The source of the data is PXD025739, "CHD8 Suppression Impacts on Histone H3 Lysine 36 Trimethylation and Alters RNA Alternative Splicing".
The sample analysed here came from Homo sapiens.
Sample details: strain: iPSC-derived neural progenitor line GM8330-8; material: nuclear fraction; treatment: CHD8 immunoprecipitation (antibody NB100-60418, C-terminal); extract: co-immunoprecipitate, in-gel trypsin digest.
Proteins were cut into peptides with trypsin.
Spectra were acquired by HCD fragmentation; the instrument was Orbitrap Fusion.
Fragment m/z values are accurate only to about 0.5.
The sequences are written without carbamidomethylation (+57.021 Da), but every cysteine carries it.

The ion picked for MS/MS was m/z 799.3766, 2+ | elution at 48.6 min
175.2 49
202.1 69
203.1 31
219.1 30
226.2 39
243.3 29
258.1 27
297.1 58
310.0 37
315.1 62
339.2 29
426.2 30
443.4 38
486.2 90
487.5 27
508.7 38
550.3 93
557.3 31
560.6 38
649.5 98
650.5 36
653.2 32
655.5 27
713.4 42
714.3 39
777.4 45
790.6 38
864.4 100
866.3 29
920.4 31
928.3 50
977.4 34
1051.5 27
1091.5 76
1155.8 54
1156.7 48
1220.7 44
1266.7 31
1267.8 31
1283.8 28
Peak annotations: y1 = 175.2, b2 = 202.1, b3 = 315.1, b4-NH3 = 426.2, b4 = 443.4, y4 = 550.3, b5 = 557.3, y5 = 713.4, parent-H2O++ = 790.6, y7 = 928.3, y9 = 1155.8, y9 iso1 = 1156.7, y10 = 1283.8
Leading candidate: NSLQNLSQYPMM(ox)R
Match confidence: toss-up, 50%
Not ruled out: NSLQNLSQYPM(ox)MR - toss-up, 50%
The peaks do not settle the modification site.
From protein: Protein ITPRID2 (ITPRID2, P28290) | Residues: 922-934 | Organism: Homo sapiens | Neutral mass: 1596.739 Da